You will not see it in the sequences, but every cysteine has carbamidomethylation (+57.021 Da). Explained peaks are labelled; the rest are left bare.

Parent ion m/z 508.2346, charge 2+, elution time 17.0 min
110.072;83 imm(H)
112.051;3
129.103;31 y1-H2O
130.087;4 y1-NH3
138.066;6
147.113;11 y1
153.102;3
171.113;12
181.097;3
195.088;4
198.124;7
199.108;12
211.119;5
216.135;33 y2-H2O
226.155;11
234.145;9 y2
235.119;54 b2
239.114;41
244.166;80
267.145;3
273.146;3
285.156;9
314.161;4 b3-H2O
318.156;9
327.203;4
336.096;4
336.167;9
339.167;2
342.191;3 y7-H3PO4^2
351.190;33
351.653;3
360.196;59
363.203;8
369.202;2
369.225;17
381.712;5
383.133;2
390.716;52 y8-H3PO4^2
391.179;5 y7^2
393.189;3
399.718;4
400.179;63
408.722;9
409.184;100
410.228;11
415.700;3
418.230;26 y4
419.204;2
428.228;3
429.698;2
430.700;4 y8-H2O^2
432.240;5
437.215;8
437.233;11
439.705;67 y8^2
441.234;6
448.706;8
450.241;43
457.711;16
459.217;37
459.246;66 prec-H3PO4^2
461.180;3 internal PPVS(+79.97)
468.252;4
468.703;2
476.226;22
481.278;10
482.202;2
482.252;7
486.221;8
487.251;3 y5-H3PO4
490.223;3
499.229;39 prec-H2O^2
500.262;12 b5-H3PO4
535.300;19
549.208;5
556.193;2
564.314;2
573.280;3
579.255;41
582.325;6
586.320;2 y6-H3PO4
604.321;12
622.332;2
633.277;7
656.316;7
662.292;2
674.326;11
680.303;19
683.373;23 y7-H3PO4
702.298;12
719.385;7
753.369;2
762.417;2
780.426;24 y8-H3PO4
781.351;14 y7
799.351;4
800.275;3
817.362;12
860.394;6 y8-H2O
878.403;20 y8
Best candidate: HPPVS(+79.97)PSSK, 98%
Calculated monoisotopic mass: 1014.4536 Da
Precursor mass error: +1.1 ppm
Bond coverage: 5 of 8
Protein match: Ankyrin-2 (ANK2, Q01484)
Location: 1842-1850
Precursor neutral mass: 1014.455 Da
Likely also present: TPHTPGT(+79.97)PK, charge 2, m/z 508.23; its peaks: b2 199.108, y2 244.166, b3 336.167, b4 437.215, y4 482.202, y5 579.255, y6 680.303, y7 817.362

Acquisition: Sampled organism(s): Homo sapiens. Recorded for this sample: material: brain tissue, entorhinal cortex; clinical group: Alzheimer's disease (Braak stage III-IV); extract: Fe(III)-IMAC phosphopeptide enrichment. The enzyme used for digestion was trypsin. Tandem mass spectra were obtained on Q Exactive HF by means of HCD fragmentation.